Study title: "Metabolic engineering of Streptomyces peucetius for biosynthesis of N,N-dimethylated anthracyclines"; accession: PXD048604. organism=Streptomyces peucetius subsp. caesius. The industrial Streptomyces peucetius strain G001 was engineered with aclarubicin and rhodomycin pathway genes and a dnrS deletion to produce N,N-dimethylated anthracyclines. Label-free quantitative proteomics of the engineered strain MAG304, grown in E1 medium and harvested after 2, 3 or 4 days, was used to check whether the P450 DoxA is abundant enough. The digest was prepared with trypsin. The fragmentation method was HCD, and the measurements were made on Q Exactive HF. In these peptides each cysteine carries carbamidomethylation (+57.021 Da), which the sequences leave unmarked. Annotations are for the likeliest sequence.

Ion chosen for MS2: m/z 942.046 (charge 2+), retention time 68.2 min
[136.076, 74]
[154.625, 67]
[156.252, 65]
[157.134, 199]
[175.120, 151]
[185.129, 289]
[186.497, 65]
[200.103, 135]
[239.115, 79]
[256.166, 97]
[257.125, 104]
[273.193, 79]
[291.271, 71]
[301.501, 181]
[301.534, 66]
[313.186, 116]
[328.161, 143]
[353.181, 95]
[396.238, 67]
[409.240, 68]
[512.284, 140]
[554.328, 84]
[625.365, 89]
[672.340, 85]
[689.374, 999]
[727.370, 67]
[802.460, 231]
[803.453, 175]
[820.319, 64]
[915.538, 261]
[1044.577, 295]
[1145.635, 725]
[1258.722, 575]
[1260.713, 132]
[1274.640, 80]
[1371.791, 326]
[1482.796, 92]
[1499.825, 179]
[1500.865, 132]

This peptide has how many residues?
Peptide length = 18 residues.

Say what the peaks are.
a2 = 157.134, y1 = 175.120, b2 = 185.129, int(AQ) = 200.103, b3 = 256.166, int(QQ) = 257.125, int(LAQ) = 313.186, int(AQQ) = 328.161, b5 = 512.284, b6 = 625.365, y7-NH3 = 672.340, y7 = 689.374, y8 = 802.460, y9 = 915.538, y10 = 1044.577, y11 = 1145.635, y12 = 1258.722, y13 = 1371.791

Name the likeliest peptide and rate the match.
ALAQQLLTELLPFAGAAR
How sure: near certain

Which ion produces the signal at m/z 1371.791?
m/z 1371.791 is y13: the last 13 residues (LLTELLPFAGAAR), charge 1+.

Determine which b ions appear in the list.
b2, b3, b5 and b6.